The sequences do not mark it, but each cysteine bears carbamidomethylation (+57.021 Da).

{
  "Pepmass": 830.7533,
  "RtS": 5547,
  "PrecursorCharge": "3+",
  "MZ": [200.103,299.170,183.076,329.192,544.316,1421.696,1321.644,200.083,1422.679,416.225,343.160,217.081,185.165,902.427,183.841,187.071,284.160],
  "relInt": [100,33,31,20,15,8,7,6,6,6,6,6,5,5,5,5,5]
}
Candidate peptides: {"AQVLADTLDAATGTFLENDKSPGR": "90%"}
Calculated monoisotopic mass: 2489.2398 Da
Precursor mass error: -0.7 ppm
Intensity explained: 85%
Cleavages seen: 7 of 23
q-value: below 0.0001
Measured neutral mass: 2489.238 Da
Stretches of unproven order: A1-Q2, L4-A11, T12-L16, E17-D19, P22-R24
Ions assigned: b2-NH3 (183.076) | internal AD (187.071) | b2 (200.103) | internal DT (217.081) | b3 (299.170) | y3 (329.192) | y4 (416.225) | y5 (544.316) | y8 (902.427) | y13 (1421.696)

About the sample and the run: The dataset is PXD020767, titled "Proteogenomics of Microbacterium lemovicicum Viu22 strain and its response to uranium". Species: Microbacterium sp. LEw-1055. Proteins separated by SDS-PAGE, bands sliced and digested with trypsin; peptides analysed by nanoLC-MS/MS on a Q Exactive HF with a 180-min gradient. The proteins had been digested by trypsin. Mass spectrometer: Q Exactive HF.